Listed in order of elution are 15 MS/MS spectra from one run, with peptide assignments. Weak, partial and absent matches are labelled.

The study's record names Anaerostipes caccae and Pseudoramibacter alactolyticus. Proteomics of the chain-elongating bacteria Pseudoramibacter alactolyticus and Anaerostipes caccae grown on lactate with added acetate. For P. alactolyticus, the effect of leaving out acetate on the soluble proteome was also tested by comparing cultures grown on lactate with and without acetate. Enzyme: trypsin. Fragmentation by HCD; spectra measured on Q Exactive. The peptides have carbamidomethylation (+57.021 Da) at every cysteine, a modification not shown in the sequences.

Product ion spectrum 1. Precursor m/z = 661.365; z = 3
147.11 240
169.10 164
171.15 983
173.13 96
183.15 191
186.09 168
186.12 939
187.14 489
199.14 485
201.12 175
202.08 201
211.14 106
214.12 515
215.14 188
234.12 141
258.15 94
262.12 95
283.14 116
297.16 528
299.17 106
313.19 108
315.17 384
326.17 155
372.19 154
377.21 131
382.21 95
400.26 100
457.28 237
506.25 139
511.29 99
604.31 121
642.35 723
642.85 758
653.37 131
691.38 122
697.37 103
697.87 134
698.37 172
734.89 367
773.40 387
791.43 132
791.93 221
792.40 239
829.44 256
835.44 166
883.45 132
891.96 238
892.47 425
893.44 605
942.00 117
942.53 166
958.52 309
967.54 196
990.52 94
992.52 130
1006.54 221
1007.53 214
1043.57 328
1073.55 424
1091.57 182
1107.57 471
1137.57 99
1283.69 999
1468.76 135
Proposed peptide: VVNSLGQPIDGKGPIETEK with an M+1 precursor
How sure: 90%
Assigned peaks: [(147.11, "y1"), (171.15, "a2"), (199.14, "b2"), (258.15, "y2-H2O"), (283.14, "int(GQP)"), (297.16, "int(NSL-H2O)"), (299.17, "int(LGQ)"), (313.19, "b3"), (315.17, "int(NSL)"), (326.17, "int(PID)"), (372.19, "int(NSLG)"), (377.21, "y3"), (382.21, "b4-H2O"), (506.25, "y4"), (511.29, "int(PIDGK)"), (642.35, "y12 2+"), (642.85, "y12 2+ M+1"), (697.37, "y13-H2O 2+"), (697.87, "y13-NH3 2+"), (698.37, "y6-H2O"), (734.89, "y14 2+"), (773.40, "y7"), (791.43, "y15 2+"), (791.93, "y15 2+ M+1"), (883.45, "y17-NH3 2+"), (891.96, "y17 2+"), (892.47, "y17 2+ M+1"), (958.52, "y9"), (1006.54, "b10-NH3"), (1073.55, "y10"), (1283.69, "y12"), (1468.76, "y14")]

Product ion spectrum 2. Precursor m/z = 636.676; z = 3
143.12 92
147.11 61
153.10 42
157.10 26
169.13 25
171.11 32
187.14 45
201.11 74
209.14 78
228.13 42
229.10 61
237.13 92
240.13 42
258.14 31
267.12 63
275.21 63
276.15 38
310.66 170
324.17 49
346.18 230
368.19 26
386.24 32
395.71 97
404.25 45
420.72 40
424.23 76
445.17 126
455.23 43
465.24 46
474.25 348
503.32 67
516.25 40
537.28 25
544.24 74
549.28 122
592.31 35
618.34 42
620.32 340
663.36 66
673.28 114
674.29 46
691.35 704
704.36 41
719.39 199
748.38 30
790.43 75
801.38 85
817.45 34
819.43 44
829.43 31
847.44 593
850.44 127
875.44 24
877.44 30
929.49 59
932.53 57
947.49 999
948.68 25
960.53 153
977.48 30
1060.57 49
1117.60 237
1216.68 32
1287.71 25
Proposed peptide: HVSPAGAAVGLPMTDVEKK with an M+1 precursor
How sure: 99%
Assigned peaks: [(143.12, "int(AV-CO)"), (147.11, "y1"), (157.10, "int(VG)"), (171.11, "int(AV)"), (201.11, "int(PM-CO)"), (209.14, "a2"), (228.13, "int(AVG)"), (229.10, "int(PM)"), (237.13, "b2"), (240.13, "int(EK-H2O)"), (258.14, "int(EK)"), (275.21, "y2"), (310.66, "b7 2+"), (324.17, "b3"), (346.18, "b8 2+"), (368.19, "int(PAGAA)"), (386.24, "y3-H2O"), (395.71, "b9 2+"), (404.25, "y3"), (424.23, "b10 2+"), (445.17, "int(PMTD)"), (465.24, "y8-H2O 2+"), (474.25, "y8 2+"), (503.32, "y4"), (544.24, "int(PMTDV)"), (549.28, "b6"), (618.34, "y5"), (620.32, "b7"), (663.36, "a8"), (691.35, "b8"), (719.39, "y6"), (790.43, "b9"), (829.43, "b10-H2O"), (847.44, "b10"), (850.44, "y7"), (932.53, "a11"), (947.49, "y8"), (960.53, "b11"), (1060.57, "y9"), (1117.60, "y10"), (1287.71, "y12")]

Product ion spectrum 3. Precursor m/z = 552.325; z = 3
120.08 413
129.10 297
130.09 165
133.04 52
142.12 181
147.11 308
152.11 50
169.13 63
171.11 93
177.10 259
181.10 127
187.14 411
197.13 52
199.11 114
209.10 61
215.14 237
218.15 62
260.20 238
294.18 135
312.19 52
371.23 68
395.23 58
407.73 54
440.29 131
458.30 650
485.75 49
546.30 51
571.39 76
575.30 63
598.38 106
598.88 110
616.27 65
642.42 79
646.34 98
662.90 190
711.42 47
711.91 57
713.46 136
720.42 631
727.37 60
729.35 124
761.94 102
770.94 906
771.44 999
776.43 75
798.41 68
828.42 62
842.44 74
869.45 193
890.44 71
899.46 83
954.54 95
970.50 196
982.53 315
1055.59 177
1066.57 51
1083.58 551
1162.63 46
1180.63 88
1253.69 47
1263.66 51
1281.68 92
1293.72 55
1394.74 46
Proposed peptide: ITDENRLVAALPTLK with an M+1 precursor
How sure: 99%
Assigned peaks: [(129.10, "y1-H2O"), (130.09, "y1-NH3"), (147.11, "y1"), (171.11, "int(VA)"), (181.10, "int(PT-H2O)"), (187.14, "a2"), (197.13, "b2-H2O"), (199.11, "int(PT)"), (215.14, "b2"), (260.20, "y2"), (294.18, "int(LPT-H2O)"), (312.19, "int(LPT)"), (440.29, "y4-H2O"), (458.30, "y4"), (571.39, "y5"), (598.38, "y11 2+"), (598.88, "y11 2+ M+1"), (642.42, "y6"), (662.90, "y12 2+"), (711.91, "y13-NH3 2+"), (713.46, "y7"), (720.42, "y13 2+"), (729.35, "b6"), (761.94, "y14-H2O 2+"), (770.94, "y14 2+"), (771.44, "y14 2+ M+1"), (842.44, "b7"), (1055.59, "a10"), (1083.58, "b10"), (1293.72, "b12")]

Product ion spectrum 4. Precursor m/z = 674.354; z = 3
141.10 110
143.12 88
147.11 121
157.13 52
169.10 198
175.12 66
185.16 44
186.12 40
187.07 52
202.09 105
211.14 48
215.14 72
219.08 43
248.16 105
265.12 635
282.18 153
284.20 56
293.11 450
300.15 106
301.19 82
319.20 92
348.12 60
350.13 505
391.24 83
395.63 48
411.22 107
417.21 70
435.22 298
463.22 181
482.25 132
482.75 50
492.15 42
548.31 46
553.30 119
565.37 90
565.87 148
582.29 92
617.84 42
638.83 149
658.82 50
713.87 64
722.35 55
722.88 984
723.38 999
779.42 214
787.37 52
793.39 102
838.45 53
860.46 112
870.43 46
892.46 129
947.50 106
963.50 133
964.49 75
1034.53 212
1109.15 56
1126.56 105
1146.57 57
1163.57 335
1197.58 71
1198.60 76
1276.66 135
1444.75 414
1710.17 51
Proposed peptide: YEGIIPAIESSHAVAYATK with an M+1 precursor
How sure: 99%
Assigned peaks: [(141.10, "int(PA-CO)"), (147.11, "y1"), (169.10, "int(PA)"), (187.07, "int(EG)"), (211.14, "int(IP)"), (248.16, "y2"), (265.12, "a2"), (282.18, "int(IPA)"), (284.20, "int(GII)"), (293.11, "b2"), (300.15, "int(EGI)"), (301.19, "y3-H2O"), (319.20, "y3"), (350.13, "b3"), (411.22, "int(PAIE)"), (435.22, "a4"), (463.22, "b4"), (482.25, "y4"), (553.30, "y5"), (582.29, "y11 2+"), (638.83, "y12 2+"), (713.87, "y14-H2O 2+"), (722.88, "y14 2+"), (723.38, "y14 2+ M+1"), (779.42, "y15 2+"), (860.46, "y8"), (947.50, "y9"), (1034.53, "y10"), (1163.57, "y11"), (1276.66, "y12"), (1444.75, "y14")]

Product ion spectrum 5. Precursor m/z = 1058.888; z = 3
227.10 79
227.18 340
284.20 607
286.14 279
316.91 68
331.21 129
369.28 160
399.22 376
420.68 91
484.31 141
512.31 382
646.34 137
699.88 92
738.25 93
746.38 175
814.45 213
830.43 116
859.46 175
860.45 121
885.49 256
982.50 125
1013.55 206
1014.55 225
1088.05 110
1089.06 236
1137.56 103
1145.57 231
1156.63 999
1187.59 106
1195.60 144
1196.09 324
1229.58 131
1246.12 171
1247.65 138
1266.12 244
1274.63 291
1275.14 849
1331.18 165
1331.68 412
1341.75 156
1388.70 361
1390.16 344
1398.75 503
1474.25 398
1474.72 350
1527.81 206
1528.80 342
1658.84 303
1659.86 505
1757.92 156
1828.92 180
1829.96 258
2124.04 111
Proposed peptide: IIGIDLGTTNSCVAVMEGGKPTVITNAEGVR with an M+2 precursor
How sure: 98%
Assigned peaks: [(227.18, "b2"), (284.20, "b3"), (286.14, "int(GID)"), (331.21, "y3"), (399.22, "int(IGID)"), (484.31, "a5"), (512.31, "b5"), (699.88, "y14 2+"), (746.38, "y7"), (859.46, "y8"), (1088.05, "y21 2+"), (1156.63, "y11"), (1195.60, "y23 2+"), (1196.09, "y23 2+ M+1"), (1246.12, "y24 2+"), (1266.12, "y25-NH3 2+"), (1274.63, "y25 2+"), (1275.14, "y25 2+ M+1"), (1331.18, "y26 2+"), (1331.68, "y26 2+ M+1"), (1341.75, "y13"), (1388.70, "y27 2+"), (1398.75, "y14"), (1527.81, "y15"), (1528.80, "y15 M+1"), (1658.84, "y16"), (1757.92, "y17")]

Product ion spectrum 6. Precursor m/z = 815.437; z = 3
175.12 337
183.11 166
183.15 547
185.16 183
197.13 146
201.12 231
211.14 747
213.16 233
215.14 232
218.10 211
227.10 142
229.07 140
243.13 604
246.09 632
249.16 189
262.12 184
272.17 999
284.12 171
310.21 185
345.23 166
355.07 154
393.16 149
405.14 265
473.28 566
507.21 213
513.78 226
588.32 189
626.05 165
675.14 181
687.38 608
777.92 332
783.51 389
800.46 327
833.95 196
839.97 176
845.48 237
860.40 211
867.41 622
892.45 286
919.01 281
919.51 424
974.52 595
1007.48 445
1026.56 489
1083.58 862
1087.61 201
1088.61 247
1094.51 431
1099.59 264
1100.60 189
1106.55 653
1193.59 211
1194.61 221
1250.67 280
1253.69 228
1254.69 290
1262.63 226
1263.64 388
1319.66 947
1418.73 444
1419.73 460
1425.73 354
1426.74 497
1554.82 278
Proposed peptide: MNFNVAVIKGDGIGPEIVDQAVR with an M+2 precursor
How sure: 99%
Assigned peaks: [(175.12, "y1"), (218.10, "a2"), (229.07, "b2-NH3"), (246.09, "b2"), (284.12, "int(GPE)"), (345.23, "y3"), (393.16, "b3"), (473.28, "y4"), (507.21, "b4"), (513.78, "y9 2+"), (588.32, "y5"), (687.38, "y6"), (800.46, "y7"), (833.95, "y16 2+"), (919.01, "y18 2+"), (919.51, "y18 2+ M+1"), (1026.56, "y9"), (1083.58, "y10"), (1253.69, "y12"), (1254.69, "y12 M+1"), (1425.73, "y14"), (1426.74, "y14 M+1")]

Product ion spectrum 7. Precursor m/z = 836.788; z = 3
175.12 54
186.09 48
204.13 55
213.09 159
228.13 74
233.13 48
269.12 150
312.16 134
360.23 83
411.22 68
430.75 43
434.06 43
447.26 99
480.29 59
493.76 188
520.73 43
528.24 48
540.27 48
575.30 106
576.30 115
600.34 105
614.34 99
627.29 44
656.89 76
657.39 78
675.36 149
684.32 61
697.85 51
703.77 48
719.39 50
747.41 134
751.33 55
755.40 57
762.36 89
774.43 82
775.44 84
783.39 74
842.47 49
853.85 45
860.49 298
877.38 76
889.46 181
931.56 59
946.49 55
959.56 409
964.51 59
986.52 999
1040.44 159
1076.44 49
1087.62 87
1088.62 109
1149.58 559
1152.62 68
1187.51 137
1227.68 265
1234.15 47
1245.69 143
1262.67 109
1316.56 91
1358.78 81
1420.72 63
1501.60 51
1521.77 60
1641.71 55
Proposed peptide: KIGSVDFLVQGTIYPDVVESGVGK with an M+1 precursor
How sure: 99%
Assigned peaks: [(186.09, "int(QG)"), (204.13, "y2"), (213.09, "int(PD)"), (228.13, "int(VQ)"), (312.16, "int(PDV)"), (360.23, "y4"), (411.22, "int(PDVV)"), (430.75, "b8 2+"), (447.26, "y5"), (480.29, "b9 2+"), (493.76, "y10 2+"), (540.27, "int(PDVVE)"), (575.30, "y11 2+"), (576.30, "y6"), (600.34, "b6"), (614.34, "b12-H2O 2+"), (675.36, "y7"), (747.41, "b7"), (774.43, "y8"), (775.44, "y8 M+1"), (842.47, "b8-H2O"), (860.49, "b8"), (889.46, "y9"), (931.56, "a9"), (959.56, "b9"), (986.52, "y10"), (1087.62, "b10"), (1088.62, "b10 M+1"), (1149.58, "y11"), (1152.62, "b22 2+"), (1227.68, "b12-H2O"), (1245.69, "b12"), (1262.67, "y12"), (1358.78, "b13"), (1420.72, "y14")]

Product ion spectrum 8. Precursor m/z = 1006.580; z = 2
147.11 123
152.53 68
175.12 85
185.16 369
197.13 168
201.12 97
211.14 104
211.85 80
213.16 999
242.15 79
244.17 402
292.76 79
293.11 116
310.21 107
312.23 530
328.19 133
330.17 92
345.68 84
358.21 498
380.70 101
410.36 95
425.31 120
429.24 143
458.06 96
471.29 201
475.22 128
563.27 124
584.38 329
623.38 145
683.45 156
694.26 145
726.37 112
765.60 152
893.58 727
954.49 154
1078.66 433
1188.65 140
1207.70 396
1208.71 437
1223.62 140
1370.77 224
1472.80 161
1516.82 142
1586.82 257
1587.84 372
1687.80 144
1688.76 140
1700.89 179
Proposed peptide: LVVIDTYEGQPLVLINPK with an M+1 precursor
How sure: 99%
Assigned peaks: [(147.11, "y1"), (185.16, "a2"), (211.14, "int(PL)"), (213.16, "b2"), (244.17, "y2"), (293.11, "int(YE)"), (310.21, "int(PLV)"), (312.23, "b3"), (328.19, "int(VID)"), (330.17, "int(IDT)"), (358.21, "y3"), (425.31, "b4"), (471.29, "y4"), (584.38, "y5"), (623.38, "b6-H2O"), (683.45, "y6"), (893.58, "y8"), (1078.66, "y10"), (1207.70, "y11"), (1208.71, "y11 M+1"), (1370.77, "y12")]

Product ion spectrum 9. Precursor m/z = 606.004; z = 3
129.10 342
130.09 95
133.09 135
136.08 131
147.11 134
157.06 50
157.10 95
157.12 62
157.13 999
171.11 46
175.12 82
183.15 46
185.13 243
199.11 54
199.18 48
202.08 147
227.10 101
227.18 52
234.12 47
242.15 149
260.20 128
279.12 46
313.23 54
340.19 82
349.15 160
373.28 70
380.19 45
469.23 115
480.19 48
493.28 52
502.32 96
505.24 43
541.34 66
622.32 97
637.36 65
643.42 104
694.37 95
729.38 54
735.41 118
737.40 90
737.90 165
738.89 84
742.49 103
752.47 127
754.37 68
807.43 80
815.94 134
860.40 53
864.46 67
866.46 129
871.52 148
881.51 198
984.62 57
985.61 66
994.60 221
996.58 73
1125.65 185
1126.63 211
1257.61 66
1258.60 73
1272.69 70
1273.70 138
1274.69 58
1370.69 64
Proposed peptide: AIGVSNFMIEHLEILK with an M+2 precursor
How sure: 70%
Other possibilities: AIGVSN[+0.9840]FMIEHLEILK with an M+1 precursor, 30%
A deamidated peptide is hard to tell from a heavier isotope of the unmodified one.
Assigned peaks for the first candidate: [(129.10, "y1-H2O"), (130.09, "y1-NH3"), (147.11, "y1"), (157.13, "a2"), (185.13, "b2"), (242.15, "b3"), (260.20, "y2"), (349.15, "int(SNF)"), (373.28, "y3"), (380.19, "int(IEH)"), (480.19, "int(SNFM)"), (493.28, "int(IEHL)"), (502.32, "y4"), (737.40, "y12 2+"), (737.90, "y12 2+ M+1"), (752.47, "y6"), (881.51, "y7"), (994.60, "y8"), (1125.65, "y9"), (1272.69, "y10")]

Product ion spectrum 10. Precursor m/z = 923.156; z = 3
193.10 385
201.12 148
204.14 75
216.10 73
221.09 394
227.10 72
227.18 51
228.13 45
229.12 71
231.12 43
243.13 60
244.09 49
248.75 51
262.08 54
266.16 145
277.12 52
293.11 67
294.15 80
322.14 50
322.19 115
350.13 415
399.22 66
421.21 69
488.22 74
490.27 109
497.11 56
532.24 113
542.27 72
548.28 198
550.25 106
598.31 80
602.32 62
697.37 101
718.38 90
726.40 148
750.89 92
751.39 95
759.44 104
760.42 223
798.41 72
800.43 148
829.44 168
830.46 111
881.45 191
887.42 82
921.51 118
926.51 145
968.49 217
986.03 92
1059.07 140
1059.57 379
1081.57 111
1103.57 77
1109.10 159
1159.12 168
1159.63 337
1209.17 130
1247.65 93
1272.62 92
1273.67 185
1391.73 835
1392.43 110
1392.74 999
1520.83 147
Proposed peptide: GYEVTVFEALHKPGGVLSYGIPEFR with an M+2 precursor
How sure: 99%
Assigned peaks: [(193.10, "a2"), (221.09, "b2"), (322.14, "a3"), (322.19, "y2"), (350.13, "b3"), (421.21, "int(LSYG)"), (532.24, "b5-H2O"), (548.28, "y4"), (550.25, "b5"), (718.38, "y6"), (760.42, "y14 2+"), (881.45, "y7"), (968.49, "y8"), (1059.07, "y19 2+"), (1059.57, "y19 2+ M+1"), (1081.57, "y9"), (1159.12, "y21 2+"), (1159.63, "y21 2+ M+1"), (1391.73, "y13"), (1392.74, "y13 M+1")]

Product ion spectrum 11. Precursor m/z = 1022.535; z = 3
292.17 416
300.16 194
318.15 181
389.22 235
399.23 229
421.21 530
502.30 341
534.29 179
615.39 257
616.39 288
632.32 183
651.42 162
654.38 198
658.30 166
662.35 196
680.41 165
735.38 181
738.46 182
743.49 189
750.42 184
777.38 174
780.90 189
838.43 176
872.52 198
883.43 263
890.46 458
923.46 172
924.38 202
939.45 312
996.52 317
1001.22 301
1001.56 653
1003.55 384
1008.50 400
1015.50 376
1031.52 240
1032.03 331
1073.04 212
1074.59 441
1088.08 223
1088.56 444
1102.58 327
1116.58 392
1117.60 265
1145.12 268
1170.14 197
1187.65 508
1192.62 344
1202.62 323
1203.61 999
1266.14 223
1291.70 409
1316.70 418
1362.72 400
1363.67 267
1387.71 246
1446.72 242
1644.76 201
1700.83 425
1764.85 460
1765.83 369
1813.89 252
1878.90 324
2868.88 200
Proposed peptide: YKELQDIIAILGM[+15.9949]DELSDEEKLIVDR with an M+1 precursor
How sure: 99%
Assigned peaks: [(292.17, "b2"), (318.15, "int(LGM[+15.9949])"), (389.22, "y3"), (421.21, "b3"), (502.30, "y4"), (534.29, "b4"), (615.39, "y5"), (616.39, "y5 M+1"), (662.35, "b5"), (743.49, "y6"), (777.38, "b6"), (780.90, "y13 2+"), (872.52, "y7"), (890.46, "b7"), (939.45, "y16 2+"), (1001.56, "y8"), (1003.55, "b8"), (1031.52, "y18 2+"), (1032.03, "y18 2+ M+1"), (1074.59, "b9"), (1088.08, "y19 2+"), (1116.58, "y9"), (1187.65, "b10"), (1203.61, "y10"), (1266.14, "y22 2+"), (1316.70, "y11"), (1700.83, "y15-CH4SO"), (1764.85, "y15")]

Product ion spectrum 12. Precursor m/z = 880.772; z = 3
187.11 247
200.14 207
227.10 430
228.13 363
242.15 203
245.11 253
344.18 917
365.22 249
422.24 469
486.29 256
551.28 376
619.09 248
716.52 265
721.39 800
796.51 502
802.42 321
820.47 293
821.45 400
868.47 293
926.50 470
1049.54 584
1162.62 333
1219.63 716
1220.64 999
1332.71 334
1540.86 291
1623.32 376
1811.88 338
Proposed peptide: VSMP[+15.9949]GMMDTILNLGLNDVAVEGFAK with an M+2 precursor
How sure: 35%
Other possibilities: VSMPGMM[+15.9949]DTILNLGLNDVAVEGFAK with an M+2 precursor, 20%; VSMPGM[+15.9949]MDTILNLGLNDVAVEGFAK with an M+2 precursor, 20%; VSM[+15.9949]PGMMDTILNLGLNDVAVEGFAK with an M+2 precursor, 10%
Localization is not certain.
Assigned peaks for the first candidate: [(187.11, "b2"), (200.14, "y2-H2O"), (365.22, "y3"), (422.24, "y4"), (551.28, "y5"), (721.39, "y7"), (820.47, "y8"), (1049.54, "y10"), (1162.62, "y11"), (1219.63, "y12"), (1220.64, "y12 M+1"), (1332.71, "y13")]

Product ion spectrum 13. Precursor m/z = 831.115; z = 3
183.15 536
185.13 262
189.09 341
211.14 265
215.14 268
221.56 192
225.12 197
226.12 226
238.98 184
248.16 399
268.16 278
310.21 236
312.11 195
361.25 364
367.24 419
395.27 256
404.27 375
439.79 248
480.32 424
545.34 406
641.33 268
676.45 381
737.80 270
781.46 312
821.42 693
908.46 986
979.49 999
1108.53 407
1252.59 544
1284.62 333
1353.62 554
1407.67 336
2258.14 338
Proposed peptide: STPLGVILTIAATGSEASNSCVITK with an M+1 precursor
How sure: 90%
Assigned peaks: [(183.15, "int(PL-CO)"), (185.13, "int(IA)"), (189.09, "b2"), (211.14, "int(PL)"), (215.14, "int(LT)"), (248.16, "y2"), (268.16, "int(PLG)"), (361.25, "y3"), (367.24, "int(PLGV)"), (480.32, "int(PLGVI)"), (821.42, "y7"), (908.46, "y8"), (979.49, "y9"), (1108.53, "y10"), (1252.59, "y12"), (1353.62, "y13"), (1407.67, "y14-NH3")]

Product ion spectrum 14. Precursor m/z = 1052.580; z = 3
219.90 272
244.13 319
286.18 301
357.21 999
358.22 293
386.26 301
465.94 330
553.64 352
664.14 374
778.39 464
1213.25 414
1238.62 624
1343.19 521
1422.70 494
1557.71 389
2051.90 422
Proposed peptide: ITAALPIYSVLTLAATGSEM[+15.9949]DKFAVISDLK with an M+1 precursor
How sure: 60%
Other possibilities: something else, 40%
Assigned peaks: [(244.13, "int(TAA)"), (286.18, "b3"), (357.21, "b4"), (778.39, "y14 2+"), (1343.19, "y25 2+")]

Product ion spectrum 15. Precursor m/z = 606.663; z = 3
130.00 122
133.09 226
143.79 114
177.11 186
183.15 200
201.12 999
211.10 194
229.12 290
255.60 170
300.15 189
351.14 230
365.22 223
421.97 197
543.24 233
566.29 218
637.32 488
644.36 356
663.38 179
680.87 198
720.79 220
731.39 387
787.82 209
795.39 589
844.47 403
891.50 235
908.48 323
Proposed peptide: DIANPIATILSAAMM[+15.9949]LR with an M+1 precursor
How sure: 60%
Other possibilities: DIANPIATILSAAM[+15.9949]MLR with an M+1 precursor, 30%
Localization is not certain.
Assigned peaks for the first candidate: [(201.12, "a2"), (229.12, "b2"), (300.15, "b3"), (566.29, "y4"), (637.32, "y5"), (644.36, "y6-CH4SO"), (731.39, "y7-CH4SO"), (795.39, "y7"), (891.50, "b9-H2O"), (908.48, "y8")]